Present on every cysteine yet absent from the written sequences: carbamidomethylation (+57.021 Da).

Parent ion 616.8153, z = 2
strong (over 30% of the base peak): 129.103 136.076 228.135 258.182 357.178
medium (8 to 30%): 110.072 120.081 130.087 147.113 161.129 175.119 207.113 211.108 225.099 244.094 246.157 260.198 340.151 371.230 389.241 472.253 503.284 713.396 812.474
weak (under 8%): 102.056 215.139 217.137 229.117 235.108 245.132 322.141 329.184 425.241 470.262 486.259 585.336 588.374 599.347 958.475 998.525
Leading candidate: FSGEVQIPEAR - almost certain
Modifications: none | Elemental formula: C54H85N15O18 | Calculated mass: 1231.6197 Da | Precursor error: -3.0 ppm | Intensity explained: 36% | Bond coverage: 6 of 10 | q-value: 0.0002 | Species: Neurospora crassa | Neutral mass: 1231.616 Da
Explained peaks: 102.056 (imm. E), 120.081 (imm. F), 175.119 (y(1)), 207.113 (a(2)), 235.108 (b(2)), 246.157 (y(2)), 357.178 (int EVQ), 470.262 (int EVQI), 472.253 (y(4)), 585.336 (y(5)), 713.396 (y(6)), 998.525 (y(9))

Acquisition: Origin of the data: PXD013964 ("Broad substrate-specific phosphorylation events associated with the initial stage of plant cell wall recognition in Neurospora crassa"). Sample organism: Neurospora crassa. Sample details: strain: FGSC 2489; genotype: wild type; medium: Vogel's salts, pre-grown on 2% sucrose; treatment: cellobiose; dose: 0.5%; time: 2 minute. Protease used: trypsin. Spectra were acquired on Q Exactive.